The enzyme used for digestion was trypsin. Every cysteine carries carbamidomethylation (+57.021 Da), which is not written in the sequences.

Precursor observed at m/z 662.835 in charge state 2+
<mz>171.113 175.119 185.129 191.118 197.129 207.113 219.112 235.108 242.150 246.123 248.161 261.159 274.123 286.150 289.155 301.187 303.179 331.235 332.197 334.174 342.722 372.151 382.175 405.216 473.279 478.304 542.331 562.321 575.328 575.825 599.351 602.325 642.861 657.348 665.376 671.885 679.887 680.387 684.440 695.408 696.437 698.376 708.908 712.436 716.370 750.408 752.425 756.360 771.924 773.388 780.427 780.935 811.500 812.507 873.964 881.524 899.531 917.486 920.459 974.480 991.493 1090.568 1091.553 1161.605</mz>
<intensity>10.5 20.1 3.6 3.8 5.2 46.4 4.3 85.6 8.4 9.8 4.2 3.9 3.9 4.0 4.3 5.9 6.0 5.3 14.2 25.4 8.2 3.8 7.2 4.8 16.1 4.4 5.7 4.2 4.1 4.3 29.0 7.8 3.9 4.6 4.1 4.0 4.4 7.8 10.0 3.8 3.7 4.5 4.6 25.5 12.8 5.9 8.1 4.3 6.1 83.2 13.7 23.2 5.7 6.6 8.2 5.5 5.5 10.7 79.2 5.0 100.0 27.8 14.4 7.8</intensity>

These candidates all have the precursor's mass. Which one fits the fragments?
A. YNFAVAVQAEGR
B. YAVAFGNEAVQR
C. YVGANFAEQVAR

Which one? B, YAVAFGNEAVQR. Count the b and y ions that match: 2 for A, 13 for B and 4 for C.

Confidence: high, 99%
Assigned peaks: 175.12: y1; 303.18: y2; 473.28: y4; 602.33: y5; 716.37: y6; 773.39: y7; 920.46: y8; 991.49: y9; 1090.57: y10; 1161.61: y11; 235.11: b2; 334.17: b3; 405.22: b4; 286.15: y2-NH3; 756.36: y7-NH3; 974.48: y9-NH3; 207.11: a2; 171.11: AV internal; 191.12: AF-CO internal; 219.11: AF internal; 242.15: AVA internal; 372.15: GNEA internal